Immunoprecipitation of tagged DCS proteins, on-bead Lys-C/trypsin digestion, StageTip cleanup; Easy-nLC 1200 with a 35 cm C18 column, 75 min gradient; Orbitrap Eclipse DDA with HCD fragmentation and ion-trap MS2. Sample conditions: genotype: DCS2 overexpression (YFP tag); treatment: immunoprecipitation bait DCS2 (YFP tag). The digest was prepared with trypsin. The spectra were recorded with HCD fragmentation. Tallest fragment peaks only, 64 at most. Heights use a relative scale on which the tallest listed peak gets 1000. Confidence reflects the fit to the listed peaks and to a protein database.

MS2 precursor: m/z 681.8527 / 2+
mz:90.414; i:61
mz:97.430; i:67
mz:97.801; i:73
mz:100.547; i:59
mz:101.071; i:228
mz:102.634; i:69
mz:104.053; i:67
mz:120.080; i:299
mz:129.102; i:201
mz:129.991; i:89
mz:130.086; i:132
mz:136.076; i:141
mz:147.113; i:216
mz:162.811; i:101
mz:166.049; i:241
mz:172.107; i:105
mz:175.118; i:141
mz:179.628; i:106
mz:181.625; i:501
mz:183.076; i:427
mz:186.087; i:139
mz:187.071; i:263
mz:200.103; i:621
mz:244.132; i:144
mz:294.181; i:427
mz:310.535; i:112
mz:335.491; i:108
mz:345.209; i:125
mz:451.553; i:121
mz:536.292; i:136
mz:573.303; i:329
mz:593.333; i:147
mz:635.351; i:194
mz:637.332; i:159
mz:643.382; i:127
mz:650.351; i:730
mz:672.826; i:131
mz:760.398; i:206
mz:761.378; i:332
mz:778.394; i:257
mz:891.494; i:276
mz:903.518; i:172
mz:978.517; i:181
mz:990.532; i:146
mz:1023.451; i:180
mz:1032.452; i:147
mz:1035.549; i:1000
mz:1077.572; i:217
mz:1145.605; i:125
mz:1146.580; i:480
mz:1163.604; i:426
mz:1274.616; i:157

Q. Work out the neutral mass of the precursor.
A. 1361.691 Da, the result of (m/z minus 1.00728) times 2.

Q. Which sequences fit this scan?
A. AQQGSLQGGLEFK, high

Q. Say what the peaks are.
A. 101.071 -> imm Q, 120.080 -> imm F, 129.102 -> y1-18, 130.086 -> y1-17, 147.113 -> y1, 172.107 -> a2, 183.076 -> b2-17, 186.087 -> internal-QG, 200.103 -> b2, 294.181 -> y2, 573.303 -> y11-18^2, 593.333 -> y5, 637.332 -> y12-18^2, 650.351 -> y6, 760.398 -> y7-18, 761.378 -> y7-17, 891.494 -> y8, 978.517 -> y9, 1035.549 -> y10, 1145.605 -> y11-18, 1146.580 -> y11-17, 1163.604 -> y11